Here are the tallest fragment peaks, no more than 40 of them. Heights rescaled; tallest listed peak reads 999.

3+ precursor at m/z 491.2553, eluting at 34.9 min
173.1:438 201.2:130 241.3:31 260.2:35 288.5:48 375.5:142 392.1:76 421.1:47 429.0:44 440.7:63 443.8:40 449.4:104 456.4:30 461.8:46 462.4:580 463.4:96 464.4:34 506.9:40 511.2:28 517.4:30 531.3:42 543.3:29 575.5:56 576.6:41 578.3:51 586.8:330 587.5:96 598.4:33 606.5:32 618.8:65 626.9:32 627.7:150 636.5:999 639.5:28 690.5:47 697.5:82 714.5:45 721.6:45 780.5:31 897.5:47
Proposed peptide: SLVSH(cam)SNDLSSLR
Match confidence: likely
Neutral mass: 1470.744 Da
Ion assignments: y(11)^2+ = 636.5 | y(4) = 462.4 | a(2) = 173.1 | y(10)^2+ = 586.8 | y(11)-H2O^2+ = 627.7 | y(3) = 375.5 | b(2) = 201.2 | b(8)^2+ = 449.4 | y(4) isotope = 463.4 | y(5) = 575.5 | b(8) = 897.5 | y(6) = 690.5 | y(9)^2+ = 543.3

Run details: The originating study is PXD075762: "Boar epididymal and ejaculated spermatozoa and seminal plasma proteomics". This sample is of Sus scrofa domesticus origin. The study characterises the proteomes of boar epididymal spermatozoa, ejaculated spermatozoa and seminal plasma to identify seminal plasma proteins bound to ejaculated sperm. Pooled samples from several boars were separated by SDS-PAGE into 20 gel bands each, and each band was analysed by nanoLC-MS/MS, in technical triplicate for the sperm samples. SDS protein extraction, SDS-PAGE (4-20%) cut into 20 bands, in-gel digestion, C18 zip-tip cleanup; nanoLC (PepMap C18 50 cm, 90 min gradient) on LTQ Orbitrap Velos, positive DDA top-20 CID. Sample conditions: strain: Pietrain; material: ejaculated spermatozoa; health: mature fertile; fraction: gel band 16; extract: SDS extraction, SDS-PAGE in-gel tryptic digest. Proteins were cut into peptides with trypsin. The peptide ions were fragmented by CID; the mass spectrometer was LTQ Orbitrap Velos. Fragment m/z values are accurate only to about 0.5.